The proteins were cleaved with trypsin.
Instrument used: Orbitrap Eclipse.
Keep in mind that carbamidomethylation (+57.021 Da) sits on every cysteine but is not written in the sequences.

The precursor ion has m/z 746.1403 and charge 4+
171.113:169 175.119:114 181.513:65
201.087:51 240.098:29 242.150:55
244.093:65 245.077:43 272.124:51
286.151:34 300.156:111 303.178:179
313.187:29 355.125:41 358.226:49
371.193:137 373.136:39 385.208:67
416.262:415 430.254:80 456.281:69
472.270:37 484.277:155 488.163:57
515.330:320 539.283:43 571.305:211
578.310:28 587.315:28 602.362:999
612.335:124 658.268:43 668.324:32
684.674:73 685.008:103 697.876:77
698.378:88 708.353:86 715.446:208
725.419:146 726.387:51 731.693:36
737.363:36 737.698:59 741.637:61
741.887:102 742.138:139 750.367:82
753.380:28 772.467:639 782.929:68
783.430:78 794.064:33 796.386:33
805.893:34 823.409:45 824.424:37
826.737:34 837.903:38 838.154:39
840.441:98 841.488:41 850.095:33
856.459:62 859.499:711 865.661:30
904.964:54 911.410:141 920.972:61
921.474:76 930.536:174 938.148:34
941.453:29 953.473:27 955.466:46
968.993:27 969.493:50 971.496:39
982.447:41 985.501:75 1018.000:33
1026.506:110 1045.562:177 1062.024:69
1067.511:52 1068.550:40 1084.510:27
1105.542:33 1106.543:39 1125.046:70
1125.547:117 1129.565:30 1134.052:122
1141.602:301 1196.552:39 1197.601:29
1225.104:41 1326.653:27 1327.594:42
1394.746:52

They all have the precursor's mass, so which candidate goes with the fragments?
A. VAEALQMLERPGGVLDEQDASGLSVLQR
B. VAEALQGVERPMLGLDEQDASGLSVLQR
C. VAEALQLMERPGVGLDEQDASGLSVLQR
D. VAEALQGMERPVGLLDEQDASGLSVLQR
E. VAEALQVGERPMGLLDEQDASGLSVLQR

The peptide is VAEALQLMERPGVGLDEQDASGLSVLQR (C). How many b and y ions match? 32 for A, 29 for B, 35 for C, 27 for D and 27 for E.

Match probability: 99%
Fragment ions: 171.113 (b2); 175.119 (y1); 201.087 (AE internal); 242.150 (LQ internal); 244.093 (QD internal); 245.077 (DE internal); 272.124 (AEA internal); 286.151 (y2-17); 300.156 (b3); 303.178 (y2); 313.187 (ALQ internal); 355.125 (DEQ-18 internal); 358.226 (y6(2+)); 371.193 (b4); 373.136 (DEQ internal); 385.208 (AEAL internal); 416.262 (y3); 430.254 (y8(2+)); 456.281 (a5); 484.277 (b5); 488.163 (DEQD internal); 515.330 (y4); 539.283 (PGVGLD internal); 571.305 (b10(2+)); 578.310 (y11-18(2+)); 587.315 (y11(2+)); 602.362 (y5); 612.335 (b6); 697.876 (b13(2+)); 698.378 (b13(2+) iso1); 715.446 (y6); 725.419 (b7); 726.387 (b14(2+)); 741.637 (precursor-18(4+)); 741.887 (precursor-17(4+)); 742.138 (precursor-17(4+) iso1); 772.467 (y7); 782.929 (b15(2+)); 783.430 (b15(2+) iso1); 840.441 (b16(2+)); 841.488 (y8-18); 856.459 (b8); 859.499 (y8); 904.964 (b17(2+)); 920.972 (y18(2+)); 921.474 (y18(2+) iso1); 930.536 (y9); 968.993 (b18(2+)); 969.493 (b18(2+) iso1); 985.501 (b9); 1018.000 (b19-17(2+)); 1026.506 (b19(2+)); 1045.562 (y10); 1062.024 (b20(2+)); 1105.542 (b21(2+)); 1125.046 (b22-18(2+)); 1125.547 (b22-17(2+)); 1134.052 (b22(2+)); 1141.602 (b10); 1225.104 (b24-18(2+)); 1394.746 (b13)